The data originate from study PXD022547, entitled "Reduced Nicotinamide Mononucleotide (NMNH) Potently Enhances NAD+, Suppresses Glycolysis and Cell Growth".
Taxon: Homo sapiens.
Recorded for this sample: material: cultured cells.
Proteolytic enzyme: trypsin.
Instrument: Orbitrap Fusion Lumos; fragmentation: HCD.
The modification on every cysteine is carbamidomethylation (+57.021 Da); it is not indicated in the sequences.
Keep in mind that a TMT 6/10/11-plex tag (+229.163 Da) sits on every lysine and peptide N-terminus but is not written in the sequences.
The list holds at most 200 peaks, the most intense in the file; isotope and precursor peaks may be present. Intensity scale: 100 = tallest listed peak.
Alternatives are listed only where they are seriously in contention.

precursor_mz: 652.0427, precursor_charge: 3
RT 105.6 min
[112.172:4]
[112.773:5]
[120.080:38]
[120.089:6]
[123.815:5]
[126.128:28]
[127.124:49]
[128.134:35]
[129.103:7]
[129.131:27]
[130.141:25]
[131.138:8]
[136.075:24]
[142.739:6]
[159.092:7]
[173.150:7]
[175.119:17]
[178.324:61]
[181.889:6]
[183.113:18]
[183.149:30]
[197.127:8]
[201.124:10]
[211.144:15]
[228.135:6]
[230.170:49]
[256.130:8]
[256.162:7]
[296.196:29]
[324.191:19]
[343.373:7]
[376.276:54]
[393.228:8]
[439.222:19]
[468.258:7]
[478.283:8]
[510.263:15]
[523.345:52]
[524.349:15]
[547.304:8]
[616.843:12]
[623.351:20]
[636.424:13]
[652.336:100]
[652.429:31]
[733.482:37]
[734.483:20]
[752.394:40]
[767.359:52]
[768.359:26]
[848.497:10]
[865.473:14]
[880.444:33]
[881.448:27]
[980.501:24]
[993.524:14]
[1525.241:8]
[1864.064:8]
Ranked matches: {"TFCQ(+0.98)LILDPIFK": "99%"}
Modifications: deamidation on Q4
Explained intensity: 50%
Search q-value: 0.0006
Neutral mass: 1953.106 Da
Order not shown by the fragments: T1-F2, C3-Q4
Peaks accounted for: 120.080 (imm(F)), 126.128 (reporter ion), 127.124 (reporter ion), 128.134 (reporter ion), 129.131 (reporter ion), 130.141 (reporter ion), 131.138 (reporter ion), 230.170 (tag ion), 376.276 (y1+), 478.283 (b2+), 523.345 (y2+), 524.349 (y2+ M+1), 636.424 (y3+), 733.482 (y4+), 734.483 (y4+ M+1), 767.359 (b4+), 768.359 (b4+ M+1), 848.497 (y5+), 880.444 (b5+), 881.448 (b5+ M+1), 993.524 (b6+)